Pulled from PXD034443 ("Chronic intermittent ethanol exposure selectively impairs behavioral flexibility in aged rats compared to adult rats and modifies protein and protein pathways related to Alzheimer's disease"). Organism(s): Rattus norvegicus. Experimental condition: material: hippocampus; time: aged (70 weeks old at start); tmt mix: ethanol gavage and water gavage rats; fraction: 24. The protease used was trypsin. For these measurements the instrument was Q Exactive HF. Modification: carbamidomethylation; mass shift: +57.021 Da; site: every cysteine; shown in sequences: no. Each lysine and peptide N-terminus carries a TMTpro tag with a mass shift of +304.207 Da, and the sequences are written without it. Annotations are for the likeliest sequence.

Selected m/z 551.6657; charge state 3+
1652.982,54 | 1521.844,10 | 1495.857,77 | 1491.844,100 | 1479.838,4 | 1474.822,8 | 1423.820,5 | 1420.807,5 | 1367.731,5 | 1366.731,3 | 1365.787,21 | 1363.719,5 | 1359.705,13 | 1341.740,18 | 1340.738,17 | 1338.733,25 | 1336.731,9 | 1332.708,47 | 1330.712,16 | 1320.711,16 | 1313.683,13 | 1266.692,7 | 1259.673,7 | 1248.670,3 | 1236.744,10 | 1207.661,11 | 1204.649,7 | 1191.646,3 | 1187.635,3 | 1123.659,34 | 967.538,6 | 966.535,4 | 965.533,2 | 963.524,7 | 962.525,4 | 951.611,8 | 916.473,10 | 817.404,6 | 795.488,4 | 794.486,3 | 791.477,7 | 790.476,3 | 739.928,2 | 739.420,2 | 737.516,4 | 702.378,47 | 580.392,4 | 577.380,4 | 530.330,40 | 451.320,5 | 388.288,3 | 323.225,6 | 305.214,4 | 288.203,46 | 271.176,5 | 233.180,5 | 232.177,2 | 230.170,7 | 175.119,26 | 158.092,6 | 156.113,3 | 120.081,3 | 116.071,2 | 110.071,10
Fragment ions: 175.119 = y1, 288.203 = y2, 530.330 = y4, 702.378 = y6, 817.404 = y7, 916.473 = y8, 737.516 = b1, 951.611 = b3, 1123.659 = b5, 1236.744 = b6, 1365.787 = b7, 158.092 = y1-NH3, 271.176 = y2-NH3, 1652.982 = prec, 305.214 = tag ion
ID: KVN(deam)GDIEIR
Estimated confidence: 99%
Close rivals: nothing close
PTMs: deamidation on N3
Elemental formula: C60[13C]14H127N15[15N]4O22
Intensity explained: 38%
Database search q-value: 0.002
Source protein: Synapsin-3 (Syn3, O70441)
Position in protein: 112-120
Observed mass: 1651.975 Da
Order not fixed by the main ion series: G4-D5